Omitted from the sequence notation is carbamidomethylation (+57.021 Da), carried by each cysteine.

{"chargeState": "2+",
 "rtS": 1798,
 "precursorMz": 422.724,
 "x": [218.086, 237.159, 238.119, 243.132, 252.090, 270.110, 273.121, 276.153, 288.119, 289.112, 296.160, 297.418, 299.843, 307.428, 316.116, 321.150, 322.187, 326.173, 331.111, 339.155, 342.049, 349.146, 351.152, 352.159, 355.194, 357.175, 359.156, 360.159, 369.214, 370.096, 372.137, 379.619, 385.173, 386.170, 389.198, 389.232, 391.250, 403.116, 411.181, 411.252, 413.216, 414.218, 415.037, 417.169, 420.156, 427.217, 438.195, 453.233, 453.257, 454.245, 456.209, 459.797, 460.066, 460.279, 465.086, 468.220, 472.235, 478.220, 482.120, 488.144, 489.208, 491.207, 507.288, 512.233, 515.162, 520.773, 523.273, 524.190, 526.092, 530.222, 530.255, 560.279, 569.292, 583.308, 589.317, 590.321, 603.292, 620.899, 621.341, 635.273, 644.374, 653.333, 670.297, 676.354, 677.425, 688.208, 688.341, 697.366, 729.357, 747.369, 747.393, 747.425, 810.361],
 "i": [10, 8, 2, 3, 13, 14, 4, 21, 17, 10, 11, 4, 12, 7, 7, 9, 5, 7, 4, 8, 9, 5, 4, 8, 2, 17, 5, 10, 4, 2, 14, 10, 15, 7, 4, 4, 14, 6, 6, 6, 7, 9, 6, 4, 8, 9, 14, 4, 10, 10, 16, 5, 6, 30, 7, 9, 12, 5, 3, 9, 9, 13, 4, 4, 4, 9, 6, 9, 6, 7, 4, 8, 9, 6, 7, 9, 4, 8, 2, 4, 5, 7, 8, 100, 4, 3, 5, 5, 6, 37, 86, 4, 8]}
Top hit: PASEAIEK
Confidence in the match: 80%
Other possibilities: PASEALEK, probability 15%
Fragment annotation, assuming the first: 276.15 (y(2)) | 389.23 (y(3)) | 460.28 (y(4)) | 589.32 (y(5)) | 676.35 (y(6)) | 747.39 (y(7)) | 385.17 (b(4)) | 456.21 (b(5)) | 569.29 (b(6)) | 238.12 (b(3)-H2O) | 438.20 (b(5)-H2O) | 357.18 (a(4)) | 414.22 (prec-NH3^2) | 270.11 (int(ASE-H2O)) | 288.12 (int(ASE)) | 359.16 (int(ASEA))

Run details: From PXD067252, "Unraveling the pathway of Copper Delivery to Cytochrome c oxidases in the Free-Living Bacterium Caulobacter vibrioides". The analysed material came from Caulobacter vibrioides NA1000. Recorded for this sample: strain: NA1000; material: whole cells. The protease here was trypsin. Measured on timsTOF Pro.